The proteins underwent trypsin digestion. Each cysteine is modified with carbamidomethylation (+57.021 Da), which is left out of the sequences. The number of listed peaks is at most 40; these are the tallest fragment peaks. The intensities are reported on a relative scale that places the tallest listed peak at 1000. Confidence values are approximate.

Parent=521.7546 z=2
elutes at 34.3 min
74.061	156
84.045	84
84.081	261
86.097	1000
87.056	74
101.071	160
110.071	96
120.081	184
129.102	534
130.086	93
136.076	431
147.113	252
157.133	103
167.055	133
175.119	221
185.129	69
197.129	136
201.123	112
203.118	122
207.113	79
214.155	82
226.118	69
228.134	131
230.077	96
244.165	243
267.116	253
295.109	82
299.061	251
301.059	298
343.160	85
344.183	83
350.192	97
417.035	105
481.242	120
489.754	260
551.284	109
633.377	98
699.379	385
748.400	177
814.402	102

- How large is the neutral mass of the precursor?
  1041.495 Da, from (m/z − 1.00728) × 2.

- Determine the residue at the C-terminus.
  The residue is lysine (K).

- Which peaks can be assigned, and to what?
  y1 147.11
y2 244.17
y5 633.38
y6 748.40
b2 295.11
y1-H2O 129.10
y1-NH3 130.09
a2 267.12
p-CH4SO 2+ 489.75
imm. K-NH3 84.08
imm. N 87.06
imm. F 120.08

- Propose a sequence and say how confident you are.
  1) M[Oxidation]FDFNKPK (prob. 99%)

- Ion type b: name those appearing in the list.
  b2.

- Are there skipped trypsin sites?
  There are none.

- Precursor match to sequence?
  The computed m/z is 521.7550; the error is therefore -0.7 ppm.